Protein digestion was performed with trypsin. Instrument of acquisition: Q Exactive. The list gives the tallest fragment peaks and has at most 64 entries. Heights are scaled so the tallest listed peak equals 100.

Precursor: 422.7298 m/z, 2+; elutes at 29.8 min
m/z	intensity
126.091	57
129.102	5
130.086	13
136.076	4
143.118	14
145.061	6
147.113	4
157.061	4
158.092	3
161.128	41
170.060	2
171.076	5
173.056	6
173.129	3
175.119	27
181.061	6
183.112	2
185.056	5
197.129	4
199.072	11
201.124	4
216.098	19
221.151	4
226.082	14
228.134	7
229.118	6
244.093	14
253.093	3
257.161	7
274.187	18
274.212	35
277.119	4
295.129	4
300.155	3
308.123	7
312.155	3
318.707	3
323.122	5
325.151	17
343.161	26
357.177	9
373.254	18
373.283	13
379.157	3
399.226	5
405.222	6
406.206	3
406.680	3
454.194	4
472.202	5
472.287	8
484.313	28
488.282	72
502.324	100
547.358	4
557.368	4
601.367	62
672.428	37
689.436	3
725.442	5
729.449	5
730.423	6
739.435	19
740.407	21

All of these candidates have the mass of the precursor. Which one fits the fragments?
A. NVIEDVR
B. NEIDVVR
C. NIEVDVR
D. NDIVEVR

B, peptide NEIDVVR.

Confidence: high, 99%
Peak assignments: 175.119 (y1) | 274.187 (y2) | 373.254 (y3) | 488.282 (y4) | 601.367 (y5) | 244.093 (b2) | 357.177 (b3) | 472.202 (b4) | 158.092 (y1-NH3) | 257.161 (y2-NH3) | 226.082 (b2-H2O) | 454.194 (b4-H2O) | 216.098 (a2)